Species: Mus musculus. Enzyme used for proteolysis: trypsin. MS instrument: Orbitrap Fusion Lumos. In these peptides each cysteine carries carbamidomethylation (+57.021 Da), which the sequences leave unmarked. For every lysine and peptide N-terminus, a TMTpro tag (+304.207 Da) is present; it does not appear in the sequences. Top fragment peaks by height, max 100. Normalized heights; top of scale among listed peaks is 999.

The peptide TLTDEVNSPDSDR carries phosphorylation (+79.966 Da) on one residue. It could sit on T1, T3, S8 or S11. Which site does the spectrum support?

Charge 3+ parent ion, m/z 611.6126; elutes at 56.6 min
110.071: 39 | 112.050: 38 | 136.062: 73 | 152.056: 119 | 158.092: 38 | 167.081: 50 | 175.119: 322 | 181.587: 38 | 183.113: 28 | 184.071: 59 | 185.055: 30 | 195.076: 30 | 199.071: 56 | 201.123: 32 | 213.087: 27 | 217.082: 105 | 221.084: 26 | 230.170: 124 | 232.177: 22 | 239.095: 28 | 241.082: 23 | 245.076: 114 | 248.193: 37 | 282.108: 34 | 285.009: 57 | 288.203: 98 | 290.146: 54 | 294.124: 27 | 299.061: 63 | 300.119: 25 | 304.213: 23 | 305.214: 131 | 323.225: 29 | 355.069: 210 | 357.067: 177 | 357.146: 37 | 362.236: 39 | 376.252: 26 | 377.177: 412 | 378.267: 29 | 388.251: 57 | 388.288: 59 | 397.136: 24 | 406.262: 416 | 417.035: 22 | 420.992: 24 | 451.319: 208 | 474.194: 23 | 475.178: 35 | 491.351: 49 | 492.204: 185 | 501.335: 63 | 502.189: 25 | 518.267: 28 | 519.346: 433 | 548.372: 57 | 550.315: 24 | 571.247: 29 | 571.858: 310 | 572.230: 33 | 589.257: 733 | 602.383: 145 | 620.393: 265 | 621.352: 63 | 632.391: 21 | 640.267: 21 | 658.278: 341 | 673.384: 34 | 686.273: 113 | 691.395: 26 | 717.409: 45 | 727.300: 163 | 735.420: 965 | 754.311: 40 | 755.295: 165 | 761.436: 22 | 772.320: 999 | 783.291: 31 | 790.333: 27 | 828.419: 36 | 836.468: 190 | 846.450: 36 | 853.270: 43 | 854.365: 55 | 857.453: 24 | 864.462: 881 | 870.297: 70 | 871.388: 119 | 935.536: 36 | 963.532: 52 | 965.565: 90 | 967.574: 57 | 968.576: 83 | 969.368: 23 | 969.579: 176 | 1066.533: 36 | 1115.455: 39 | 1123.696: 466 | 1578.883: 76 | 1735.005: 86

S8 bears the modification, and the peptide is TLTDEVNS(ph)PDSDR. S8 fits y3 at 377.177, y4 at 492.204 and y5 at 589.257; the alternative, S11, fails to. The site that agrees with b3 at 620.393, b4 at 735.420 and b5 at 864.462 is S8 and not T3. Ion evidence (b2 at 519.346, b4 at 735.420 and b5 at 864.462) fits S8, not T1.

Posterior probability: 99%
Labelled peaks:
158.092 → y1-NH3
175.119 → y1
199.071 → TD-H2O internal
213.087 → PD internal
217.082 → TD internal
245.076 → DE internal
282.108 → PDS-H2O internal
290.146 → y2
300.119 → PDS internal
305.214 → cleaved tag
377.177 → y3
378.267 → a1
406.262 → b1
474.194 → y4-H2O
475.178 → y4-NH3
491.351 → a2
492.204 → y4
501.335 → b2-H2O
519.346 → b2
571.247 → y5-H2O
572.230 → y5-NH3
589.257 → y5
602.383 → b3-H2O
620.393 → b3
658.278 → y6-H3PO4
717.409 → b4-H2O
735.420 → b4
772.320 → y7-H3PO4
836.468 → a5
846.450 → b5-H2O
853.270 → y7-NH3
864.462 → b5
870.297 → y7
871.388 → y8-H3PO4
935.536 → a6
963.532 → b6
969.368 → y8
1115.455 → y10-H3PO4